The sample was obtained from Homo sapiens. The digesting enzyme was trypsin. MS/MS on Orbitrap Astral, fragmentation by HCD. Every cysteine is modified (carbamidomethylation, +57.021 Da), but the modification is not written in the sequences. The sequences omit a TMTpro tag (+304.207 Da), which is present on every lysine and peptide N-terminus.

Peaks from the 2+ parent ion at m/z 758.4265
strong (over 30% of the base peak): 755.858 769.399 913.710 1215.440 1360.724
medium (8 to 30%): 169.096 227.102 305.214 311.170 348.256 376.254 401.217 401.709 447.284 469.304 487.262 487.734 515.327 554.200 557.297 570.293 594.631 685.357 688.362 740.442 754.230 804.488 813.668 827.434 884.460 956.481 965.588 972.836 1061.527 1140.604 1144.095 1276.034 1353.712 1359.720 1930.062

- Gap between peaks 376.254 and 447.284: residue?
  Observed difference: 71.030. Matching residue: alanine (A). Residue mass: 71.037.

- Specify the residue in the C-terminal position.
  That is arginine (R).

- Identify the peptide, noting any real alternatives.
  AALEAAAAAAPER
Match confidence: almost certain, 99%

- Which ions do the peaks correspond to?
  401.217,y(3)
685.357,y(7)
827.434,y(9)
956.481,y(10)
1140.604,y(12)
376.254,b(1)
447.284,b(2)
348.256,a(1)
305.214,cleaved tag

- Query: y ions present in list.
  y3, y7, y9, y10 and y12.